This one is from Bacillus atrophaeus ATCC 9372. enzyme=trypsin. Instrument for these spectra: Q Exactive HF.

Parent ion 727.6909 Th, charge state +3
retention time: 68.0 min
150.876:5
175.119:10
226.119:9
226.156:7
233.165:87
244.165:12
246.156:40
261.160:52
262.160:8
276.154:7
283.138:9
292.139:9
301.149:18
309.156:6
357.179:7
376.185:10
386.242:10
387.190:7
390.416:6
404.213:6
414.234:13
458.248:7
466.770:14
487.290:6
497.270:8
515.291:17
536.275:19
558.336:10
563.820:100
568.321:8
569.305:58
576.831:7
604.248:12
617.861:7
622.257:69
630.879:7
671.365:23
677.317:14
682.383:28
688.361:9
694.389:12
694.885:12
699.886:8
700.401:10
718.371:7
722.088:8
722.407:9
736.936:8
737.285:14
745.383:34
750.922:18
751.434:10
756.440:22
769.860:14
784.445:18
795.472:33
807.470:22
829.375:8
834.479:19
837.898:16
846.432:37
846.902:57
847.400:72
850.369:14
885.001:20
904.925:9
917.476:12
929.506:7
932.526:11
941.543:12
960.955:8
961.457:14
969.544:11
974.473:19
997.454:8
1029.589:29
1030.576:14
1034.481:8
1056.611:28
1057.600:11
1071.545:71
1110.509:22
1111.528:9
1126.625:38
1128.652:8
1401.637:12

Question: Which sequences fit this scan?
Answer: IFIDPGHGGTDPGATGNGLQEK - confident

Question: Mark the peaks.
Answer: 226.119 internal-PGA, 233.165 a2+, 261.160 b2+, 276.154 y2+, 292.139 internal-PGH, 376.185 internal-FID, 387.190 y3-NH3+, 404.213 y3+, 536.275 y11++, 568.321 b5-H2O+, 688.361 y6+, 745.383 y7+, 769.860 y16++, 837.898 y18-H2O++, 846.432 y8+, 846.902 y18++, 847.400 y18++ isotope, 917.476 y9+, 960.955 y20++, 961.457 y20++ isotope, 974.473 y10+, 1034.481 y21++, 1071.545 y11+, 1110.509 b11+, 1401.637 y15+
Likely interfering peptide: KGDITGVIGSKPPHILPPEAR (3+), giving 175.119 y1+, 246.156 y2+, 301.149 b3+, 414.234 b4+, 569.305 y5+, 682.383 y6+, 795.472 y7+, 932.526 y8+, 1029.589 y9+